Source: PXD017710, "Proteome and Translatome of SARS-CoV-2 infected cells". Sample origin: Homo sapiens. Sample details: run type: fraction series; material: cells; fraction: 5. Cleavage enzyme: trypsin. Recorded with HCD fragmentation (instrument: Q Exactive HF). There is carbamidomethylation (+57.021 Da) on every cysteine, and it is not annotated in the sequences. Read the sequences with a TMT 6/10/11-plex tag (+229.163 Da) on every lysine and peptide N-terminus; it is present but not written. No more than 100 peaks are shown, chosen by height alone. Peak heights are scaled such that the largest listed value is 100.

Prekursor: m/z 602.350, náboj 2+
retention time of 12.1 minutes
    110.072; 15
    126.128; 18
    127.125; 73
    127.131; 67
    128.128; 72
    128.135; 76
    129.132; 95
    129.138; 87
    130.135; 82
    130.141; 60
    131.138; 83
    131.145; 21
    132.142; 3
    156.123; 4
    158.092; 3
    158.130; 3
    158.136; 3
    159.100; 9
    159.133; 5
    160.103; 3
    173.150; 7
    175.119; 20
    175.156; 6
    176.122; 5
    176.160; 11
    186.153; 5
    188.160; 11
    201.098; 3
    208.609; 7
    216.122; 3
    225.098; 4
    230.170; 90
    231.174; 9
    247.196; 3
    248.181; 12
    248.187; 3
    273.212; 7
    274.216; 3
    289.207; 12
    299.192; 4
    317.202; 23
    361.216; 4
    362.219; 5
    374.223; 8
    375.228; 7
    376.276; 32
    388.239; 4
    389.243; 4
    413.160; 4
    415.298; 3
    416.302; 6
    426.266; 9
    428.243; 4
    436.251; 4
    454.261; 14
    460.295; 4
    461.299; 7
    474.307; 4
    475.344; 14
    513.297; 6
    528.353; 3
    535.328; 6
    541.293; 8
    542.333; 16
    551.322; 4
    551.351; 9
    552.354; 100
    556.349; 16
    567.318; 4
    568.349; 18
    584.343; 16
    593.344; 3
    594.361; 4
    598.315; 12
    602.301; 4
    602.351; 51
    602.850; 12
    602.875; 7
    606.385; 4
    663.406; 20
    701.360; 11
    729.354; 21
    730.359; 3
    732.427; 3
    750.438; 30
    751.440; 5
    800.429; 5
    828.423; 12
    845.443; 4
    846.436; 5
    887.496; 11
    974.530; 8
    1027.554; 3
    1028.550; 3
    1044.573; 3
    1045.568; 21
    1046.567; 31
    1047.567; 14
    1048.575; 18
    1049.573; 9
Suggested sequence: SHSGMVK
Confidence: 99%
Close rivals: none in contention
Molecular formula: C46[13C]8H92N12[15N]2O14S
Calculated mass: 1202.6847 Da
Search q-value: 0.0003
Protein match: Golgi-resident adenosine 3',5'-bisphosphate 3'-phosphatase (BPNT2, Q9NX62)
Protein positions: 244-250
Assignments:
  376.276 y1
  475.344 y2
  606.385 y3
  663.406 y4
  750.438 y5
  887.496 y6
  317.202 b1
  454.261 b2
  541.293 b3
  598.315 b4
  729.354 b5
  828.423 b6
  732.427 y5-H2O
  436.251 b2-H2O
  289.207 a1
  426.266 a2
  513.297 a3
  701.360 a5
  800.429 a6
  593.344 prec-H2O^2
  602.351 prec^2
  413.160 int(HSGM)
  110.072 imm. H
  230.170 whole tag
  126.128 reporter
  127.125 reporter
  127.131 reporter
  128.128 reporter
  128.135 reporter
  129.132 reporter
  129.138 reporter
  130.135 reporter
  130.141 reporter
  131.138 reporter
  131.145 reporter
  132.142 reporter+i
  231.174 whole tag+i
  602.850 prec^2+i
  730.359 b5+i
  751.440 y5+i